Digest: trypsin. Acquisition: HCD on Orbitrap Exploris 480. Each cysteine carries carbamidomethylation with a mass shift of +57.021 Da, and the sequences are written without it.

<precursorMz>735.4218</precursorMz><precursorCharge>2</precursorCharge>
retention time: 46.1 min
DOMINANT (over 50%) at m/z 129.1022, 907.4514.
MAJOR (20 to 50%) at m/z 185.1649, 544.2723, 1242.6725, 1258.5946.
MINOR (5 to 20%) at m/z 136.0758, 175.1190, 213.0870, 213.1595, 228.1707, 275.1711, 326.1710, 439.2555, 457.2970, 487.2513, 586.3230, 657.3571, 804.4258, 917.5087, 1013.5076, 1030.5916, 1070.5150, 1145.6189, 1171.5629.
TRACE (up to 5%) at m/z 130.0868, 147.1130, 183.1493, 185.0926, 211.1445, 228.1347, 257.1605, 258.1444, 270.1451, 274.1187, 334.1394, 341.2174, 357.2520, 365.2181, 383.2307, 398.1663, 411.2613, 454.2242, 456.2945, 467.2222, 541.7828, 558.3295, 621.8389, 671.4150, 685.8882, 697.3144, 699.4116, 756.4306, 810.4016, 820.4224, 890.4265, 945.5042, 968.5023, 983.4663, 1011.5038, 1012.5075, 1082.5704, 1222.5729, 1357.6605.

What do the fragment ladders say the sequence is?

Precursor (2+) at m/z 735.4218: neutral mass 1468.829 Da.

The y ladder begins at 19.018 (water plus a proton) and is read from the C-terminus:
y1 147.1130: +128.0952 = K
y2 275.1711: +128.0581 = Q
y4 487.2513: +212.0802 = a mass that would fit D + P
y5 544.2723: +57.0210 = G
y6 657.3571: +113.0848 = L/I
y7 804.4258: +147.0687 = F
y8 917.5087: +113.0829 = L/I
y9 1030.5916: +113.0829 = L/I
y10 1145.6189: +115.0273 = D
y11 1242.6725: +97.0536 = P
Mass difference, last y ion to MH+: 227.16 = a mass that would fit K + V

Putting the steps together: [227.16]PDLLFLG[212.0802]QK. This is not a full sequence. Each L may be isoleucine.

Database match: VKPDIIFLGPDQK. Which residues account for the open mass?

- VK: calculated 227.163, observed 227.16
- PD: calculated 212.080, observed 212.0802
The peptide's calculated mass is 1468.829 Da.

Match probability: 99%
Fragment matches:
147.1130 y(1)
275.1711 y(2)
487.2513 y(4)
544.2723 y(5)
657.3571 y(6)
804.4258 y(7)
917.5087 y(8)
1030.5916 y(9)
1145.6189 y(10)
1242.6725 y(11)
621.8389 y(11)++
685.8882 y(12)++
228.1707 b(2)
129.1022 y(1)-H2O
130.0868 y(1)-NH3
257.1605 y(2)-H2O
258.1444 y(2)-NH3
211.1445 b(2)-NH3
326.1710 internal PDI
398.1663 internal GPDQ
439.2555 internal PDII
586.3230 internal PDIIF
699.4116 internal PDIIFL